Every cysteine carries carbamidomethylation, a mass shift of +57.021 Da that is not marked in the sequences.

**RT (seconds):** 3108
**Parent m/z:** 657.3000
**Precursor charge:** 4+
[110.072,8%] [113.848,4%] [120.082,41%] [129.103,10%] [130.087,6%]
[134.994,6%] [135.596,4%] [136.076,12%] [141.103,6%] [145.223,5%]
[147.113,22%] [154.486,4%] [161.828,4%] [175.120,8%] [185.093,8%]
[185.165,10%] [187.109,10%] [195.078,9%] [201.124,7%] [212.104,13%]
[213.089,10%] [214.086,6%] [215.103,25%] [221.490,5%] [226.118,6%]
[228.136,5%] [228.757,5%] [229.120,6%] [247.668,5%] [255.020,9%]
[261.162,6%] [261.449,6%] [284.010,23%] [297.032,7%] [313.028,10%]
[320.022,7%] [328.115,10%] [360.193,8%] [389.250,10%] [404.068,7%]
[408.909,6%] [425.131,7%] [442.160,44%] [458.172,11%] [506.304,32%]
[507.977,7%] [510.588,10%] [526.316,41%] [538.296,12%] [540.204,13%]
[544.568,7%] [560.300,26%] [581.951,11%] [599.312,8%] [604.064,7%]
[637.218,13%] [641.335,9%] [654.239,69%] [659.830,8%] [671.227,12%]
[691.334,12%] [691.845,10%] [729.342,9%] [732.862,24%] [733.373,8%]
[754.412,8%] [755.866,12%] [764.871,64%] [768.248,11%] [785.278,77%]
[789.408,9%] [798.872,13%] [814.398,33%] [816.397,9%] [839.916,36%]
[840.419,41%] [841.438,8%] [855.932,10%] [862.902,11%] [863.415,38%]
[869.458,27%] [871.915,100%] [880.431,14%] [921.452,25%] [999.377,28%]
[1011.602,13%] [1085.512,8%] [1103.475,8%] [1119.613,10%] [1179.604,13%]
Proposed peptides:
#1 NPDDPDMVDVFM[Oxidation]DHLDIDHNKK: 98%
Theoretical neutral mass: 2625.1476 Da | Mass error: +8.9 ppm | Share of listed intensity explained: 66% | Source protein: Filaggrin (FLG, P20930) | Position in protein: 47-68 | Protein's organism: Homo sapiens
Peak annotations: 871.915 = y14²⁺; 785.278 = b7; 654.239 = b6; 764.871 = y12²⁺; 442.160 = b4; 120.082 = immonium F; 526.316 = y4; 840.419 = y14-CH4SO²⁺ isotope; 863.415 = y14-NH3²⁺; 839.916 = y14-CH4SO²⁺; 814.398 = y13²⁺; 999.377 = b9; 869.458 = y7; 560.300 = y9²⁺; 921.452 = y15²⁺; 215.103 = int VD; 147.113 = y1; 212.104 = b2; 637.218 = b6-NH3; 691.334 = y11²⁺; 755.866 = y12-H2O²⁺; 862.902 = y14-H2O²⁺; 768.248 = b7-NH3; 213.089 = int PD; 389.250 = y3; 187.109 = int VD-CO; 328.115 = int PDD; 1119.613 = y9; 129.103 = y1-H2O; 195.078 = b2-NH3; 641.335 = y5; 185.093 = int PD-CO; 754.412 = y6; 110.072 = immonium H; 201.124 = int LD-CO; 425.131 = b4-NH3; 130.087 = y1-NH3; 229.120 = int LD

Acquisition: The sample was obtained from Homo sapiens. Digestion was done with trypsin. Fragmentation was carried out by HCD.